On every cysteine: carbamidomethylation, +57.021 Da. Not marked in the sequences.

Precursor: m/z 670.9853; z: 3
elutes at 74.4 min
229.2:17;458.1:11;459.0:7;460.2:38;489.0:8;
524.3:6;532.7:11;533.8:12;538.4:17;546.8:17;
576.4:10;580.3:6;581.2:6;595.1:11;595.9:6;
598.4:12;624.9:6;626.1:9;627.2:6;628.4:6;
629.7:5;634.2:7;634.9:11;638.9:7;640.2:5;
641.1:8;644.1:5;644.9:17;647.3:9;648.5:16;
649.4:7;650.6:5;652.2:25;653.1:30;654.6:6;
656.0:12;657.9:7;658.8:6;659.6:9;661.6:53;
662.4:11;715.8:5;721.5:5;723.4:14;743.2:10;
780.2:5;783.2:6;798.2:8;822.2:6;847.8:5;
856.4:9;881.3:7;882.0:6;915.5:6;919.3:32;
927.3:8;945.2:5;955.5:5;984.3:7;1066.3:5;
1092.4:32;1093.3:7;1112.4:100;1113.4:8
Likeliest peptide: CCNHPYLFPVAAMEAPK[+6.0201]
Conf.: strong, 90%
PTMs: a heavy SILAC label on K17; Elemental formula: C83[13C]6H133N23O24S3; Calculated mass: 2009.9257 Da; Matched intensity: 32%; From protein: Chromodomain-helicase-DNA-binding protein 4 (Chd4, Q6PDQ2); Species: Mus musculus
Peak identities:
460.2	y9^2
919.3	y9
1092.4	b8
652.2	y6
644.9	b10^2
546.8	b8^2
723.4	y7
533.8	y10^2
595.1	b9^2
927.3	b7-H2O
1093.3	b8 13C
634.2	y6-H2O
881.3	b15^2
822.2	y8
715.8	b12^2
945.2	b7
1066.3	y10

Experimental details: Organism(s): Mus musculus. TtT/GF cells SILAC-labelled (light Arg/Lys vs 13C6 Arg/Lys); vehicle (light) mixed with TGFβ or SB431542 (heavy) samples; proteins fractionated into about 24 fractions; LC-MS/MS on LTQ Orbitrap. Sample details: strain: TtT/GF; material: cultured cells; silac mix: vehicle (light) and SB431542 TGFβ receptor I inhibitor (heavy); fraction: fraction 12. The proteins underwent trypsin digestion. The measurements were made on LTQ Orbitrap. Fragment m/z values are accurate only to about 0.5.